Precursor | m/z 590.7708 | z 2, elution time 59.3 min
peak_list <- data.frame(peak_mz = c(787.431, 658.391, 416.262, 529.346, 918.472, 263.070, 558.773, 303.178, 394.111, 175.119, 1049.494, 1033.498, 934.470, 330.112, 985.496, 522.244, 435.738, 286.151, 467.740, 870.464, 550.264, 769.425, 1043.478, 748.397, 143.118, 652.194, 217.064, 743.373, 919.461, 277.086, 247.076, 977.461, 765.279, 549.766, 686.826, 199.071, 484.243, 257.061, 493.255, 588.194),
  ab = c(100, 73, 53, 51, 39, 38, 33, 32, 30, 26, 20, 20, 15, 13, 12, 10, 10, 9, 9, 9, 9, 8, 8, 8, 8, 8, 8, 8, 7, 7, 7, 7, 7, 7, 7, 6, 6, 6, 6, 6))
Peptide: M[Oxidation]DMEEIIQR
Match confidence: 85%
Other possibilities: MDM[Oxidation]EEIIQR 15%
Positional isomers that this scan does not fully resolve.
PTMs: oxidation on M1
Molecular formula: C47H81N13O18S2
Calculated mass: 1179.5264 Da
Mass error: +0.6 ppm
Backbone bonds with an ion: 8 of 8
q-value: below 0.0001
From protein: Polyadenylate-binding protein-interacting protein 1 (PAIP1, Q9H074)
Species: Homo sapiens
Order taken from the database: none
Marked peaks for the first candidate: 175.119 [y1], 303.178 [y2], 416.262 [y3], 529.346 [y4], 658.391 [y5], 787.431 [y6], 918.472 [y7], 1033.498 [y8], 263.070 [b2], 394.111 [b3], 652.194 [b5], 765.279 [b6], 286.151 [y2-NH3], 769.425 [y6-H2O], 199.071 [b2-CH4SO], 330.112 [b3-CH4SO], 588.194 [b5-CH4SO], 558.773 [precursor-CH4SO^2+], 247.076 [int DM]

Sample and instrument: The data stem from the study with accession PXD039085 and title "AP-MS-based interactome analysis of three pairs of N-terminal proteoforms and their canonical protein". Taxon: Homo sapiens. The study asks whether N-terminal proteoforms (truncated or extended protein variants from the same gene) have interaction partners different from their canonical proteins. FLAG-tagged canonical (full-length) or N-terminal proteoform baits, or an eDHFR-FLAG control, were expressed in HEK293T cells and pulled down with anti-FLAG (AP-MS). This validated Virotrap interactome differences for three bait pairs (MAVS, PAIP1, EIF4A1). HEK293T cells transfected with bait-FLAG, lysed in NP-40 buffer, anti-FLAG pull-down on Protein G beads, on-bead trypsin digestion; nanoLC C18 (HSS T3) on Q Exactive HF, data-dependent top-12 acquisition. The sample: strain: HEK293T; material: cells (anti-FLAG pull-down from lysate); treatment: bait PAIP1-FLAG canonical (full-length). Protein digestion was performed with trypsin. For these measurements the instrument was Q Exactive HF and fragmentation was done by HCD.